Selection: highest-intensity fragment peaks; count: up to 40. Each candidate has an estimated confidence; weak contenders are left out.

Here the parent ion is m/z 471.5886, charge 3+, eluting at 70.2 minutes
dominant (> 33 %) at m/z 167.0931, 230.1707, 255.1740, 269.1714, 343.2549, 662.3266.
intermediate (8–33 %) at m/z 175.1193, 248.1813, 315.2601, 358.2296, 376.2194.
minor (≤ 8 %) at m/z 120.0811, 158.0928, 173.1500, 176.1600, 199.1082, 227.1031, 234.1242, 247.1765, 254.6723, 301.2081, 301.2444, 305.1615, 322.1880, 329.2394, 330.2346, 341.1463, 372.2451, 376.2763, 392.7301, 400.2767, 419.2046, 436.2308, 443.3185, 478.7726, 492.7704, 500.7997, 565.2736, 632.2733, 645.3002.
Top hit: [TMT6plex]-LH[Carbamidomethyl]VDPENFR (moderate, 75%); none of these (very weak, 25%)
Measured neutral mass: 1411.744 Da
Assignments:
- 120.0811: imm. F
- 158.0928: y1-NH3
- 175.1193: y1
- 199.1082: int(PE-CO)
- 227.1031: int(PE)
- 230.1707: tag ion
- 269.1714: b2^2+
- 305.1615: y2-NH3
- 315.2601: a1
- 322.1880: y2
- 341.1463: int(PEN)
- 343.2549: b1
- 376.2194: b4^2+
- 419.2046: y3-NH3
- 436.2308: y3
- 565.2736: y4
- 645.3002: y5-NH3
- 662.3266: y5

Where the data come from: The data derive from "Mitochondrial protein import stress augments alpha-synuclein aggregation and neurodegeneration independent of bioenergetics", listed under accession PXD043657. This one is from Mus musculus. The sample: material: spinal cord, Triton X-100 insoluble fraction; extract: 0.5% Triton X-100 insoluble fraction. The peptides come from proteins digested with trypsin. Recorded on Orbitrap Fusion Lumos.